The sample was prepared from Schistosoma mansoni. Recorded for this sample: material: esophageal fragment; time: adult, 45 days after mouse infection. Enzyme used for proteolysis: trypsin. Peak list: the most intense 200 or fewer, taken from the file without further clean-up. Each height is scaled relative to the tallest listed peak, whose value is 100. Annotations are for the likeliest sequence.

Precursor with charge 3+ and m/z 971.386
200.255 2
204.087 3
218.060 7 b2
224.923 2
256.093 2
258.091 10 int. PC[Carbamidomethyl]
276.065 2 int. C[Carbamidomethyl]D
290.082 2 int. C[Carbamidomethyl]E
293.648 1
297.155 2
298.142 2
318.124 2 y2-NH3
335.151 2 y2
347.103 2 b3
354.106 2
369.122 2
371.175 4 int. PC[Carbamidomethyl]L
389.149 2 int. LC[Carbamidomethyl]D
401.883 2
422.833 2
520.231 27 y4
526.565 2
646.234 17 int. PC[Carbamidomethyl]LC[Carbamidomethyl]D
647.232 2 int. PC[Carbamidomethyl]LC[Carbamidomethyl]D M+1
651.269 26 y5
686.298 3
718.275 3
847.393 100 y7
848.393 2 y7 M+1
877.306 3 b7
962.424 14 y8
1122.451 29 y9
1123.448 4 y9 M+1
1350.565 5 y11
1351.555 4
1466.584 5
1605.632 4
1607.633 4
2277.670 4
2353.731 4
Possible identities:
* GC[Carbamidomethyl]EPC[Carbamidomethyl]LC[Carbamidomethyl]DPTGSIDDLC[Carbamidomethyl]DPVMGQC[Carbamidomethyl]R	0.90
Mods: carbamidomethylation on C2, carbamidomethylation on C5, carbamidomethylation on C7, carbamidomethylation on C17 and carbamidomethylation on C24
Formula: C113H182N34O44S6
Calculated mass: 2911.1373 Da
Cleavages seen: 10 of 24
Observed mass: 2911.136 Da